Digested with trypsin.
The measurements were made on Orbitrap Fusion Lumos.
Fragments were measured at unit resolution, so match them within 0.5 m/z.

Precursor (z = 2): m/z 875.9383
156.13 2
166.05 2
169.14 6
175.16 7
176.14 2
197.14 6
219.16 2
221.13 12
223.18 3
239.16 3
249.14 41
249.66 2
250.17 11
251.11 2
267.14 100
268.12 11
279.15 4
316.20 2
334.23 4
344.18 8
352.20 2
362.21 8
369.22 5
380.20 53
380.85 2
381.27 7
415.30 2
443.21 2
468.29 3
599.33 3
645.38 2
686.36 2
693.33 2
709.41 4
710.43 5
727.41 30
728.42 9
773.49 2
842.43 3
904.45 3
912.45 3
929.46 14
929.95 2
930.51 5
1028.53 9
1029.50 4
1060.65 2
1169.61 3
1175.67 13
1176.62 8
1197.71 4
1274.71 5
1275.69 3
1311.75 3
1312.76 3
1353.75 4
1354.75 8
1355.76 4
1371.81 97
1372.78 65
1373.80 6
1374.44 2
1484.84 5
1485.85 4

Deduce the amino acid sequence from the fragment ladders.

The precursor is at m/z 875.9383, its charge is 2+, and its neutral mass is 1749.862 Da.

With water plus a proton (19.018) as the starting point, the y ladder from the C-terminus reads:
y1 175.16: +156.14 = R
y3 369.22: +194.06 = a gap consistent with G + H, or P + P
y4 468.29: +99.07 = V
y5 599.33: +131.04 = M
y6 727.41: +128.08 = K/Q
y7 842.43: +115.02 = D
y8 929.46: +87.03 = S
y9 1028.53: +99.07 = V
y10 1175.67: +147.14 = F
y11 1274.71: +99.04 = V
y12 1371.81: +97.10 = P
y13 1484.84: +113.03 = L/I
Subtract the last y ion from the whole peptide (MH+): 266.03 = a gap consistent with E + H

Reading the b ions from the N-terminus, with a proton (1.007) as the start:
b2 267.14: +266.13 = a gap consistent with E + H
b3 380.20: +113.06 = L/I

Reading, N- to C-terminus: [266.13 Da]LPVFVSD(K/Q)MV[194.06 Da]R (unresolved stretches are given as masses). L = Leu or Ile.

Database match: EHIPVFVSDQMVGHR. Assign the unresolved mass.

266.13: EH, 266.102 by calculation
194.06: GH, 194.080 by calculation
Calculated mass 1749.862 Da; observed 1749.862 Da.

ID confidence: 99%
Marked peaks:
175.16  y1+
239.16  a2+
249.14  b2-H2O+
267.14  b2+
362.21  b3-H2O+
369.22  y3+
380.20  b3+
468.29  y4+
599.33  y5+
686.36  y12++
709.41  y6-H2O+
710.43  y6-NH3+
727.41  y6+
728.42  y6+ isotope
842.43  y7+
912.45  y8-NH3+
929.46  y8+
1028.53  y9+
1029.50  y9+ isotope
1175.67  y10+
1176.62  y10+ isotope
1274.71  y11+
1275.69  y11+ isotope
1353.75  y12-H2O+
1371.81  y12+
1372.78  y12+ isotope
1484.84  y13+
1485.85  y13+ isotope